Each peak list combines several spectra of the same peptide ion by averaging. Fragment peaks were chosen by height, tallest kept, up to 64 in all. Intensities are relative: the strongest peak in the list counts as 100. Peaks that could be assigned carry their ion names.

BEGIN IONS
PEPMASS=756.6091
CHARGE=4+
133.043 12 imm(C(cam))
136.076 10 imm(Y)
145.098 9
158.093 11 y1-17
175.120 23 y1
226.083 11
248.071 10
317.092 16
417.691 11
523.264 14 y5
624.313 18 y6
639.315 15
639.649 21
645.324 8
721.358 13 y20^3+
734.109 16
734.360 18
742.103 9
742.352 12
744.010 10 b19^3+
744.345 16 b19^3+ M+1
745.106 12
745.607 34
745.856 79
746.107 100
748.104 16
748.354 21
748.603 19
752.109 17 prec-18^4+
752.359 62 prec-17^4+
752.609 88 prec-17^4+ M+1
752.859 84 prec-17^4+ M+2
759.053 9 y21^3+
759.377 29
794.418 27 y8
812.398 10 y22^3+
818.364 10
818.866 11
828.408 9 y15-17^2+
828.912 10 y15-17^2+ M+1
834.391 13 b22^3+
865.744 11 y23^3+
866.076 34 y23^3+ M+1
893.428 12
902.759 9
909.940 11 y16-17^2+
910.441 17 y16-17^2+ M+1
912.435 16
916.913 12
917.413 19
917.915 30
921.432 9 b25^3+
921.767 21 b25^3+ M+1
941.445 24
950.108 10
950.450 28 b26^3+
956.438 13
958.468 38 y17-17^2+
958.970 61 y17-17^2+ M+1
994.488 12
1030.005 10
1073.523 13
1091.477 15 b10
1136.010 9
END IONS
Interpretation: TGNRC(+57.02)C(+57.02)ISAAPYRGVSC(+57.02)YRGLTGFGSR 90%
PTMs: carbamidomethylation on C5, carbamidomethylation on C6 and carbamidomethylation on C17
Chemical formula: C125H199N43O39S3
Monoisotopic mass: 3022.4072 Da
Backbone bonds with an ion: 10 of 26
From protein: Keratin, type II cuticular Hb5 (KRT85, P78386)
Protein's organism: Homo sapiens
Order not shown by the fragments: T1-R4, S8-A10, P11-R19, G20-L21, G23-G25

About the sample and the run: The sample analysed here came from Homo sapiens. Fragmentation type: HCD.